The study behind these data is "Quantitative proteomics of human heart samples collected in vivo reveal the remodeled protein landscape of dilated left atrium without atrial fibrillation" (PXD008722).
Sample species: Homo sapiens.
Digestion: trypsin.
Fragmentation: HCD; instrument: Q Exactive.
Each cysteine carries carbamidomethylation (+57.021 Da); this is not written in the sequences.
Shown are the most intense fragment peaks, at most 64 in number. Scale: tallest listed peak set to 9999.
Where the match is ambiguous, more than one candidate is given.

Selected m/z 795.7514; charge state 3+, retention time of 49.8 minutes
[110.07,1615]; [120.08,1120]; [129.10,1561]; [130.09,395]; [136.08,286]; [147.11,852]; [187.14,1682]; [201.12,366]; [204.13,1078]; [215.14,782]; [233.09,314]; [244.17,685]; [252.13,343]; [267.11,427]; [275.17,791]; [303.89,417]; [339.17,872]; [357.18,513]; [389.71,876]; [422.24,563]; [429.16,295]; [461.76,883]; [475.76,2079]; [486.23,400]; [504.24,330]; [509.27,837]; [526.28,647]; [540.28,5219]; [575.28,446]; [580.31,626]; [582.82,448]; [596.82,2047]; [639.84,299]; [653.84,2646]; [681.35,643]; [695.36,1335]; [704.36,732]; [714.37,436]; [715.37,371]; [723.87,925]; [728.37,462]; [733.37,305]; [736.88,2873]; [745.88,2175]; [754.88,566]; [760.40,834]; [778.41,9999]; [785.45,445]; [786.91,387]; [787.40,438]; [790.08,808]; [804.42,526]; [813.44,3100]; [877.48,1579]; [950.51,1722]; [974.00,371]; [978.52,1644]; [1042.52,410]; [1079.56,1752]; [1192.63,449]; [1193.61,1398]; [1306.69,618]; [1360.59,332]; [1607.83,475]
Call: TIDDRIVHELNTTVPTASFAGK
Match confidence: 99%
Molecular formula: C104H169N29O35
Monoisotopic mass: 2384.2336 Da
Precursor mass error: -0.5 ppm
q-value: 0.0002
Neutral mass: 2384.232 Da
Peak labels:
[110.07,1615] (imm(H)); [120.08,1120] (imm(F)); [129.10,1561] (y(1)-H2O); [130.09,395] (y(1)-NH3); [136.08,286] (n/a); [147.11,852] (y(1)); [187.14,1682] (a(2)); [201.12,366] (internal TV); [204.13,1078] (y(2)); [215.14,782] (b(2)); [233.09,314] (n/a); [244.17,685] (n/a); [252.13,343] (n/a); [267.11,427] (internal HE); [275.17,791] (y(3)); [303.89,417] (n/a); [339.17,872] (internal ELN-H2O); [357.18,513] (internal ELN); [389.71,876] (y(8)^2); [422.24,563] (y(4)); [429.16,295] (n/a); [461.76,883] (n/a); [475.76,2079] (b(8)^2); [486.23,400] (n/a); [504.24,330] (internal PTASF); [509.27,837] (y(5)); [526.28,647] (n/a); [540.28,5219] (b(9)^2); [575.28,446] (internal PTASFA); [580.31,626] (y(6)); [582.82,448] (n/a); [596.82,2047] (b(10)^2); [639.84,299] (n/a); [653.84,2646] (b(11)^2); [681.35,643] (y(7)); [695.36,1335] (b(12)-H2O^2); [704.36,732] (b(12)^2); [714.37,436] (b(6)); [715.37,371] (n/a); [723.87,925] (n/a); [728.37,462] (n/a); [733.37,305] (n/a); [736.88,2873] (n/a); [745.88,2175] (b(13)-H2O^2); [754.88,566] (b(13)^2); [760.40,834] (y(8)-H2O); [778.41,9999] (y(8)); [785.45,445] (a(7)); [786.91,387] (y(15)^2); [787.40,438] (y(15)^2 iso1); [790.08,808] (precursor-NH3^3); [804.42,526] (b(14)^2); [813.44,3100] (b(7)); [877.48,1579] (y(9)); [950.51,1722] (b(8)); [974.00,371] (b(18)-NH3^2); [978.52,1644] (y(10)); [1042.52,410] (n/a); [1079.56,1752] (n/a); [1192.63,449] (b(10)); [1193.61,1398] (y(12)); [1306.69,618] (n/a); [1360.59,332] (n/a); [1607.83,475] (b(14))